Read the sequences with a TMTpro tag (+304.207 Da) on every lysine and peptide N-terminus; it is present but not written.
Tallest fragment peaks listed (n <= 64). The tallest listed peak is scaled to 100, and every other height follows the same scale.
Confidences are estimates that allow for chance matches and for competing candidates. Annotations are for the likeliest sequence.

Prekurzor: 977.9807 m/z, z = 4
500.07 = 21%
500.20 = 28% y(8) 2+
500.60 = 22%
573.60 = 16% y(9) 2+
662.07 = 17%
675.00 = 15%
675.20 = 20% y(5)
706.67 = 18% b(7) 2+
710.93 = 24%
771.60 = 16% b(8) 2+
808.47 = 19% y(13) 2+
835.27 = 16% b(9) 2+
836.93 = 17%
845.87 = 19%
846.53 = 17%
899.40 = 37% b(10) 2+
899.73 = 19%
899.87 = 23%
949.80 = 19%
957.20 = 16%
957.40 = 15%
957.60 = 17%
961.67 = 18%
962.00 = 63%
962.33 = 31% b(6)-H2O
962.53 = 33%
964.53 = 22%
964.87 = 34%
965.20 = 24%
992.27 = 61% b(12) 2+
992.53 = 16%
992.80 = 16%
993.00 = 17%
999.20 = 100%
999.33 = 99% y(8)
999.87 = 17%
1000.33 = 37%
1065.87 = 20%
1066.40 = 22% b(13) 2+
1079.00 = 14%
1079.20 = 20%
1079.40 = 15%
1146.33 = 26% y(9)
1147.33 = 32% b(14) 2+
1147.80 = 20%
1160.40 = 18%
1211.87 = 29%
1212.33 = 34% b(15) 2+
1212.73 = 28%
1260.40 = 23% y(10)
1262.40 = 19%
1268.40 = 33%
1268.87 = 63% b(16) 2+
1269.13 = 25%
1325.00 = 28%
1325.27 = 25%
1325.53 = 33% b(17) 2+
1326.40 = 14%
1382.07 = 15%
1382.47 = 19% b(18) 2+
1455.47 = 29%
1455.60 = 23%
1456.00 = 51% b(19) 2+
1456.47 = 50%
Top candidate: ADNNFNKEQQN(deam)AFYEILNM(ox)PNLNEEQR
Confidence: 55%
Other possibilities: ADNNFNKEQQ(deam)NAFYEILNM(ox)PNLNEEQR (15%); ADNNFNKEQ(deam)QNAFYEILNM(ox)PNLNEEQR (5%); ADN(deam)NFNKEQQNAFYEILNM(ox)PNLNEEQR (5%); something else (20%)
These differ only in where the modification sits.
Neutral mass: 3907.894 Da

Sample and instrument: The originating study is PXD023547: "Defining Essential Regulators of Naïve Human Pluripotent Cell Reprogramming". Material from Homo sapiens was analysed. Recorded for this sample: material: pluripotent stem cell chromatin; extract: anti-PCGF3+5 chromatin immunoprecipitation (RIME). Digestion enzyme: trypsin. For these measurements the instrument was Orbitrap Fusion Lumos and fragmentation was done by CID. Fragment tolerance: 0.5 m/z.